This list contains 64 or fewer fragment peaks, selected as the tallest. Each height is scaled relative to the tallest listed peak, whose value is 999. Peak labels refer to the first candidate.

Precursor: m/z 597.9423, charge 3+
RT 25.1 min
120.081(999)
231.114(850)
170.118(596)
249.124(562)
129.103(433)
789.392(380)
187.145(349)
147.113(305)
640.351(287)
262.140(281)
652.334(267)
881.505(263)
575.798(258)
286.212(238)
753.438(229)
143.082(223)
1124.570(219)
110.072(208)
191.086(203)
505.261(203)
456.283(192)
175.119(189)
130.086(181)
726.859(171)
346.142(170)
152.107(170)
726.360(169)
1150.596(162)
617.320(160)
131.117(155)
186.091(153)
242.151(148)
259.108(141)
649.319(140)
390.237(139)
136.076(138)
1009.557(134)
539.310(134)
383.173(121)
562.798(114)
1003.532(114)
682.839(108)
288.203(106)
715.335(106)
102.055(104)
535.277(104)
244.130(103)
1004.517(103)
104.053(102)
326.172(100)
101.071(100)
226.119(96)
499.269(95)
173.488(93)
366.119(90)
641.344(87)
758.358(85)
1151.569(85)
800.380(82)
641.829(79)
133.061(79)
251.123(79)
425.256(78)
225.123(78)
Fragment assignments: 147.113 y1; 262.140 y2; 390.237 y3; 505.261 y4; 652.334 y5; 789.392 y6; 1003.532 y7; 1150.596 y8; 575.798 y8++; 649.319 y9++; 758.358 y11++; 129.103 y1-H2O; 130.086 y1-NH3; 244.130 y2-H2O; 617.320 y9-CH4SO++; 726.360 y11-CH4SO++; 259.108 b2-H2O; 346.142 b3-H2O; 102.055 a1; 249.124 a2; 366.119 internal SMM[Oxidation]; 499.269 internal FK[hydroxyisobutyryl]H; 104.053 M immonium; 110.072 H immonium; 120.081 F immonium; 726.859 y11-CH4SO++ iso1
Ranked matches:
  EFSMM[Oxidation]FK[hydroxyisobutyryl]HFDKDK - 85%
Formula: C81H118N18O24S2; Intensity explained: 47%; Source protein: Spectrin alpha chain, non-erythrocytic 1 (Sptan1, P16546); Protein positions: 2327-2339; Protein's organism: Mus musculus; Residues the ladder does not order: E1-F2, S3-M4

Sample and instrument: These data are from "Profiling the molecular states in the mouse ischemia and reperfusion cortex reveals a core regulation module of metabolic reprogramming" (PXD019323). Taxon: Mus musculus. The digestion used trypsin. Instrument: Q Exactive Plus, HCD.